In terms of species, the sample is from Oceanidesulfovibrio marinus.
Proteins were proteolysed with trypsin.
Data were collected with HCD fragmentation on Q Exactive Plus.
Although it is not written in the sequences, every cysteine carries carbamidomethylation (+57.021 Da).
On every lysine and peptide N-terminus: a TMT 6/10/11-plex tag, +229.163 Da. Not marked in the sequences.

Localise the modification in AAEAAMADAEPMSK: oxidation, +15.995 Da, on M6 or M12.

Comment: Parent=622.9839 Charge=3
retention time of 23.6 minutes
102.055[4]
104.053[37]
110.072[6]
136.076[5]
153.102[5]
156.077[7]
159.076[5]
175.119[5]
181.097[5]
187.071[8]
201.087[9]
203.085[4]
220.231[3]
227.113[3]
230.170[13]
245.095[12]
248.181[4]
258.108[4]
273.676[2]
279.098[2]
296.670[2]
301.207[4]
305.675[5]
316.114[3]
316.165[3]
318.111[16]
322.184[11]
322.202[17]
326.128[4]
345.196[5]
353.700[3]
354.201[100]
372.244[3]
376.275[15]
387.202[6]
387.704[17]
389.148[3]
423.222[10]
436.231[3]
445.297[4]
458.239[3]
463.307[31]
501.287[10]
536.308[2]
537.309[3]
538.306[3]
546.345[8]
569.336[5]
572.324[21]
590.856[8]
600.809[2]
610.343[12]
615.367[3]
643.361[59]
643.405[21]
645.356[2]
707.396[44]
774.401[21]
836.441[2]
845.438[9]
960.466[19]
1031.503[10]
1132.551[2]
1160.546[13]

It is on M12, making the peptide AAEAAMADAEPM(ox)SK. Checked against y4++ at 354.201, y4+ at 707.396 and b6+ at 774.401: M12 fits, no fit for M6.

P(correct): 99%
Identified fragments:
354.20,y4++
643.36,b5+
707.40,y4+
104.05,imm(M)
463.31,y2+
774.40,b6+
572.32,b4+
960.47,b8+
322.20,y4-CH4SO++
318.11,int. MAD
376.28,y1+
230.17,intact tag
1160.55,b10+
245.10,int. PM(ox)
610.34,y3+
501.29,b3+
1031.50,b9+
845.44,b7+
201.09,int. AE
187.07,int. AD
546.35,y3-CH4SO+
305.68,y3++
159.08,int. AD-CO
345.20,y4-H2O++
258.11,int. ADA
102.06,imm(E)
301.21,b1+
203.09,int. AM
445.30,y2-H2O+
372.24,b2+
316.11,int. DAE
389.15,int. AMAD
615.37,a5+
296.67,y3-H2O++
1132.55,a10+
273.68,y3-CH4SO++
836.44,y5+